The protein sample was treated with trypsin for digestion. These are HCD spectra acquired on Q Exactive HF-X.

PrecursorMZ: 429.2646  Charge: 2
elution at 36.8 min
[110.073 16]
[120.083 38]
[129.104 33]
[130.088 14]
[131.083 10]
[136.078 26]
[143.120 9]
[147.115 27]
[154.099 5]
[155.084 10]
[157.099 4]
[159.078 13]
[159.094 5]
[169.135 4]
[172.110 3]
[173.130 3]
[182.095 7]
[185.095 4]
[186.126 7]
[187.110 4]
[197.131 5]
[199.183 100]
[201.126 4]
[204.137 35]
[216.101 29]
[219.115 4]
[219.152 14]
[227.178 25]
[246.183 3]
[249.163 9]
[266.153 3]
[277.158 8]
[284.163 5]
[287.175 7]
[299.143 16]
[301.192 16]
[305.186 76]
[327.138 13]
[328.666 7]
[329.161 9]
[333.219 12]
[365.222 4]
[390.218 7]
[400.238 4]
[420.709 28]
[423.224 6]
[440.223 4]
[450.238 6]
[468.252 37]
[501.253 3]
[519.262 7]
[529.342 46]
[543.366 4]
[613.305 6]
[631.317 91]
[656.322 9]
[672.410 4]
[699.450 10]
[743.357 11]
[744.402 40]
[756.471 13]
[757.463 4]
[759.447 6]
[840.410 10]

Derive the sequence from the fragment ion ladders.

Precursor m/z 429.2646 at 2+ works out to 856.515 Da neutral mass.

y series, read from the C-terminus, beginning at water plus a proton (19.018):
y1 147.115: +128.097 = K
y2 246.183: +99.068 = V
y3 333.219: +87.036 = S
y5 529.342: +196.123 = maybe P + V; order not shown
y7 699.450: +170.108 = maybe A + V, or G + L/I; order not shown
y8 756.471: +57.021 = G
Final y -> MH+: 101.05 = T

b-ion ladder, read starting at the N-terminus, from a single proton (1.007):
b2 159.078: +158.071 = maybe A + S, or G + T; order not shown
b3 216.101: +57.023 = G

Between the cleavages of b 216.101 and y 529.342, by the precursor mass: 113.09 = L/I

That gives TGGL<gap 196.123>SVK; these steps do not settle the rest. L is written for L/I.

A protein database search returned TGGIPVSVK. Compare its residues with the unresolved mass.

196.123 Da is PV, whose residues add up to 196.121.
Whole peptide: calculated 856.502 Da, measured 856.515.

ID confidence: confident
Fragment matches:
y1-H2O	129.104
y1-NH3	130.088
a2	131.083
y1	147.115
b2	159.078
b3	216.101
y2	246.183
y3	333.219
y5	529.342
y7	699.450
y8	756.471
Looks chimeric with: ILYYTGK, charge 2, m/z 429.25; its peaks: y2 204.137, b2 227.178, y3 305.186, y4 468.252, y5 631.317, y6 744.402